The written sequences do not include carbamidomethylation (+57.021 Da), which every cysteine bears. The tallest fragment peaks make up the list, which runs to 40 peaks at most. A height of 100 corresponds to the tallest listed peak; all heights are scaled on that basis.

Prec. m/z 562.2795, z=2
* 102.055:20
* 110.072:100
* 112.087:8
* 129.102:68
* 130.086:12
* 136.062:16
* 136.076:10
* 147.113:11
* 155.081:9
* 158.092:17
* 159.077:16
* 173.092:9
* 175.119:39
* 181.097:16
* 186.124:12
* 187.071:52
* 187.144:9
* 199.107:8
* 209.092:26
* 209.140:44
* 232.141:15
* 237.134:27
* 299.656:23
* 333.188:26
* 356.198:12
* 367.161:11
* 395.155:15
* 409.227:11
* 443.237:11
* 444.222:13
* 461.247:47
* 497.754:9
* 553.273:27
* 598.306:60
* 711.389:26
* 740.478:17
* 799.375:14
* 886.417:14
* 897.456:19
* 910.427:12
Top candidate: EPGELHQTGR
Reliability: 99%
Molecular formula: C46H74N16O17; Mass error: +2.4 ppm; Matched intensity: 66%; Cleavages seen: 8 of 9; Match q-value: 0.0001; Observed mass: 1122.544 Da; Residues whose order the peaks leave open: G3-E4
Peaks accounted for: a1 at 102.055, H immonium at 110.072, R-17 immonium at 112.087, int. PG at 155.081, y1-17 at 158.092, int. TG at 159.077, y1 at 175.119, int. GE at 187.071, a2 at 199.107, b2-18 at 209.092, y2 at 232.141, y5^2 at 299.656, y3 at 333.188, y6^2 at 356.198, b4-18 at 395.155, y4-18 at 443.237, y4-17 at 444.222, y4 at 461.247, y9^2 at 497.754, p-18^2 at 553.273, y5 at 598.306, y6 at 711.389, y8 at 897.456

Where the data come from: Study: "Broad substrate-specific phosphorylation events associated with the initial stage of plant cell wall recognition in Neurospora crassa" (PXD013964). Taxon: Neurospora crassa. Experimental condition: strain: FGSC 2489; genotype: wild type; medium: Vogel's salts, pre-grown on 2% sucrose; treatment: glucomannodextrins; dose: 2 mM; time: 2 minute. Protease: trypsin. Data were collected on Q Exactive.